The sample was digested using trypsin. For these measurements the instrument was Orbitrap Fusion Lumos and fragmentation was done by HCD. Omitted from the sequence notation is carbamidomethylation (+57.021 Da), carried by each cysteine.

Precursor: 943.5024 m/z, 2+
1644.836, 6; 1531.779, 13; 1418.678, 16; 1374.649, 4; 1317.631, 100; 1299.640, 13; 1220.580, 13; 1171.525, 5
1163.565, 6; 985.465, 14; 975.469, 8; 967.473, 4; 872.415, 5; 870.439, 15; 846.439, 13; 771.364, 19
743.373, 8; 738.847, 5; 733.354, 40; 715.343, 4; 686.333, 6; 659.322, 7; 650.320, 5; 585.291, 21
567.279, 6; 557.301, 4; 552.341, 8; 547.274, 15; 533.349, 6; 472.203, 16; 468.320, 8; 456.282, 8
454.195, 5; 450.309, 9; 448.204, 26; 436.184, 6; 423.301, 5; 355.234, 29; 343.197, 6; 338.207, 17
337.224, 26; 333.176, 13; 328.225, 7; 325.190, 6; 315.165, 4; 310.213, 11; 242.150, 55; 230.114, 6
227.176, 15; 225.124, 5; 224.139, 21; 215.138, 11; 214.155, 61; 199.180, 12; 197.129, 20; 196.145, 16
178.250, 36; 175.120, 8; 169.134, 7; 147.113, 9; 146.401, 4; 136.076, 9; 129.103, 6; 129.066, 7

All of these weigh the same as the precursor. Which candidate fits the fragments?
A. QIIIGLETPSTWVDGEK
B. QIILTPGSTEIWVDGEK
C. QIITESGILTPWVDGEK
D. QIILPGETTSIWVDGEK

Option B: QIILTPGSTEIWVDGEK.

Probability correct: 0.99
Peak identities: 147.113: y1; 333.176: y3; 448.204: y4; 547.274: y5; 733.354: y6; 846.439: y7; 975.469: y8; 1163.565: y10; 1220.580: y11; 1317.631: y12; 659.322: y12^2; 1418.678: y13; 1531.779: y14; 1644.836: y15; 242.150: b2; 355.234: b3; 468.320: b4; 129.103: y1-H2O; 315.165: y3-H2O; 715.343: y6-H2O; 1299.640: y12-H2O; 650.320: y12-H2O^2; 224.139: b2-H2O; 225.124: b2-NH3; 337.224: b3-H2O; 338.207: b3-NH3; 450.309: b4-H2O; 552.341: b5-NH3; 214.155: a2; 197.129: int(LT-H2O); 199.180: int(II-CO); 215.138: int(LT); 227.176: int(II); 310.213: int(ILT-H2O); 328.225: int(ILT); 472.203: int(PGSTE); 585.291: int(PGSTEI)